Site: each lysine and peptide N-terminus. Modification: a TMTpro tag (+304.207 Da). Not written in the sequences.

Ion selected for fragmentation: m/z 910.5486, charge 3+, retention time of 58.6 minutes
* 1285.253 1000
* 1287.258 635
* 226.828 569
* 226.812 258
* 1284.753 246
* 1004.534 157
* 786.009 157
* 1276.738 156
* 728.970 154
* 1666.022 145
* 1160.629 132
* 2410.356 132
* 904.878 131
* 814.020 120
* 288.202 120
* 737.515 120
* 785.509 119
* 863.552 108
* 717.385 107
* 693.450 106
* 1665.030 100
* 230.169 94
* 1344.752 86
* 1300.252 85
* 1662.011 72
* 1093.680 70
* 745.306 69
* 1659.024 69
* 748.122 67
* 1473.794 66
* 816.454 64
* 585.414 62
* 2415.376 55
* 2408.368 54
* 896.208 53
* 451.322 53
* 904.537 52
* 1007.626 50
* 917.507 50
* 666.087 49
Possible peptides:
  KKSEALGVSTVTAGAELR - 0.99
PTMs: only the fixed ones; Molecular formula: C101[13C]21H212N26[15N]6O36; Matched intensity: 32%; Protein match: NolG efflux transporter (B9G79_10045, A0A1Z3N8S7)
Annotation: 288.202 (y2), 717.385 (y7), 816.454 (y8), 917.507 (y9), 1004.534 (y10), 1160.629 (y12), 1344.752 (y14), 1473.794 (y15), 737.515 (b1), 585.414 (b2++), 693.450 (b4++), 728.970 (b5++), 785.509 (b6++), 814.020 (b7++), 863.552 (b8++), 904.537 (precursor-H2O+++), 904.878 (precursor-NH3+++), 786.009 (b6++ isotope)

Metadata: The sample was obtained from Bdellovibrio bacteriovorus HD100. Proteins were proteolysed with trypsin. Measured on Orbitrap Fusion Lumos.